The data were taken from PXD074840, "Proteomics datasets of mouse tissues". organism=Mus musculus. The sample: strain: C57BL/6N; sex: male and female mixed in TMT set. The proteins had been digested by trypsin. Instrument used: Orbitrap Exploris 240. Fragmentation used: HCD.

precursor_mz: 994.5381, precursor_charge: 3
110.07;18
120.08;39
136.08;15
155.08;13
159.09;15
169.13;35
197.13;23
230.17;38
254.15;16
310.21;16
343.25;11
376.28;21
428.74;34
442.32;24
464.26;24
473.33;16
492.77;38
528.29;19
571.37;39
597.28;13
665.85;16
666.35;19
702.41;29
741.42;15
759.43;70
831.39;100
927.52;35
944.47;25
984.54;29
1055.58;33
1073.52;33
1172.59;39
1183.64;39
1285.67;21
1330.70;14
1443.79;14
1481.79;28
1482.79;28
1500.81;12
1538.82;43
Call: [+229.1629]-LVEMGPAGAQFLGPVIVEIPHFGSMR [confident, 99%]
Modifications: a TMT 6/10/11-plex tag on the N-terminus; Formula: C134[13C]4H218N33[15N]O35S2; Protein match: Ankyrin-3 (Ank3, G5E8K5); Position in protein: 1047-1072
What each peak is: 110.07 H immonium, 120.08 F immonium, 155.08 internal GP, 169.13 internal PV-CO, 197.13 internal PV, 230.17 cleaved tag, 254.15 internal GPV, 310.21 internal PVI, 343.25 b1, 442.32 b2, 571.37 b3, 597.28 y5, 702.41 b4, 741.42 b5-H2O, 759.43 b5, 831.39 y7, 927.52 b7, 944.47 y8, 984.54 b8, 1055.58 b9, 1073.52 y9, 1172.59 y10, 1183.64 b10, 1285.67 y11, 1330.70 b11, 1443.79 b12, 1481.79 y13, 1482.79 b13-H2O, 1500.81 b13, 1538.82 y14